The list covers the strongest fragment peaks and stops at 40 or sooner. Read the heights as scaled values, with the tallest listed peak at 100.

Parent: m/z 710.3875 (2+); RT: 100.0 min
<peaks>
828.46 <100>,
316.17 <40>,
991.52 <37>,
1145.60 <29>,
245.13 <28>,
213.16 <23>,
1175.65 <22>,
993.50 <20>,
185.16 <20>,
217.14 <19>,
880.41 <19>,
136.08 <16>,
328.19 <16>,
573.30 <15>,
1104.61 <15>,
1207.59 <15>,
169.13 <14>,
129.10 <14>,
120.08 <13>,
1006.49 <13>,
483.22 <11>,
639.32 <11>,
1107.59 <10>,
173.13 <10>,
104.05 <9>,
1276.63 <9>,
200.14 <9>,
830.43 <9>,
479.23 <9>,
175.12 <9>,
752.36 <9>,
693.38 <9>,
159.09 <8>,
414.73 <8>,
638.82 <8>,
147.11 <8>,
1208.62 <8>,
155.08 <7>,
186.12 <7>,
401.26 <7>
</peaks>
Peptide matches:
1. LMALYPQDVITR, probability 90%
Modifications: none; Elemental formula: C64H106N16O18S; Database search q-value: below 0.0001; Precursor neutral mass: 1418.760 Da
Peaks accounted for:
<peaks>
828.46 <100> [y7],
316.17 <40> [b3],
991.52 <37> [y8],
1145.60 <29> [unknown],
245.13 <28> [b2],
213.16 <23> [internal-VI],
1175.65 <22> [y10],
993.50 <20> [unknown],
185.16 <20> [internal-VI-28],
217.14 <19> [a2],
880.41 <19> [unknown],
136.08 <16> [imm Y],
328.19 <16> [internal-DVI],
573.30 <15> [unknown],
1104.61 <15> [y9],
1207.59 <15> [unknown],
169.13 <14> [unknown],
129.10 <14> [unknown],
120.08 <13> [unknown],
1006.49 <13> [unknown],
483.22 <11> [unknown],
639.32 <11> [unknown],
1107.59 <10> [unknown],
173.13 <10> [unknown],
104.05 <9> [imm M],
1276.63 <9> [unknown],
200.14 <9> [unknown],
830.43 <9> [unknown],
479.23 <9> [internal-MALY],
175.12 <9> [y1],
752.36 <9> [unknown],
693.38 <9> [unknown],
159.09 <8> [unknown],
414.73 <8> [y7^2],
638.82 <8> [unknown],
147.11 <8> [unknown],
1208.62 <8> [unknown],
155.08 <7> [unknown],
186.12 <7> [unknown],
401.26 <7> [unknown]
</peaks>
Probably co-isolated: LSGPANVLVMPAFHSASISTK, 3+, precursor 709.72. Ions: y1 (147.11), y7 (693.38), y8 (830.43), y11 (1145.60), y12 (1276.63)

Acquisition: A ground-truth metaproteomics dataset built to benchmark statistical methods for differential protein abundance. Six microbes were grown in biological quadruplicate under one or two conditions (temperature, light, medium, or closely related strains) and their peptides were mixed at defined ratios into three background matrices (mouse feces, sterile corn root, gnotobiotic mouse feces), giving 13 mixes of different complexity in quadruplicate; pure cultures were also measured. Proteins were proteolysed with trypsin. Precursors were fragmented using HCD; instrument: Orbitrap Exploris 480.